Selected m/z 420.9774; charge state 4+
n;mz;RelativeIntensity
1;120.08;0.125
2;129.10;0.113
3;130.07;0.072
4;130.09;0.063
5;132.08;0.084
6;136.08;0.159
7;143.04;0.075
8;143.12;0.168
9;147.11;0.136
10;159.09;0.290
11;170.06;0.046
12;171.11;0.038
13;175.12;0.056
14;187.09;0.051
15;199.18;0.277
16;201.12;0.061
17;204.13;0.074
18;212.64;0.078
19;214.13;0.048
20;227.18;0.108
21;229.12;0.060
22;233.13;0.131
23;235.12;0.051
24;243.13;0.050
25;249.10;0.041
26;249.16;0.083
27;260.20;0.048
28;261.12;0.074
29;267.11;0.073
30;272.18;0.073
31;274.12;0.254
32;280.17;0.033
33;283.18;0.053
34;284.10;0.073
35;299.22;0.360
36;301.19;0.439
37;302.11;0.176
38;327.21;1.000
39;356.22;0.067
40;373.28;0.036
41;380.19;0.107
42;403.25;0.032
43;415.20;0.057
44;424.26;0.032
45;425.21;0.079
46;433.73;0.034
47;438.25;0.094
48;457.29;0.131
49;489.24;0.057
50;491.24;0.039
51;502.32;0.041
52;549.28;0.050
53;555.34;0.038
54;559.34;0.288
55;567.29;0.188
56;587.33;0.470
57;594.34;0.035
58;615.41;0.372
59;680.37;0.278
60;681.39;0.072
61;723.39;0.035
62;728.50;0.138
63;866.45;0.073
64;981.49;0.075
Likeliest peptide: RGIPYLDWIEHPGK (prob. 0.99)
Molecular formula: C79H117N21O20
Calculated mass: 1679.8784 Da
Precursor error: +1.3 ppm
Share of listed intensity explained: 73%
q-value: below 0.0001
Protein: RagB/SusD family nutrient uptake outer membrane protein (V1I91_14015, A0ABU7IW30)
Position in protein: 375-388
Assignments:
147.11  y1+
204.13  y2+
301.19  y3+
438.25  y4+
567.29  y5+
680.37  y6+
866.45  y7+
433.73  y7++
981.49  y8+
491.24  y8++
214.13  b2+
327.21  b3+
424.26  b4+
212.64  b4++
587.33  b5+
129.10  y1-H2O+
130.09  y1-NH3+
283.18  y3-H2O+
549.28  y5-H2O+
425.21  y7-NH3++
299.22  a3+
559.34  a5+
143.12  int. GI-CO
171.11  int. GI
201.12  int. LD-CO
229.12  int. LD
233.13  int. PY-CO
235.12  int. HP
243.13  int. IE
249.10  int. EH-H2O
261.12  int. PY
267.11  int. EH
274.12  int. DW-CO
302.11  int. DW
380.19  int. IEH
415.20  int. LDW
489.24  int. PYLD
136.08  immonium Y
159.09  immonium W

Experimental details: This one is from Maribacter sp. MAR_2009_72. The proteins were cleaved with trypsin. Instrument used: Q Exactive HF. Fragmentation used: HCD.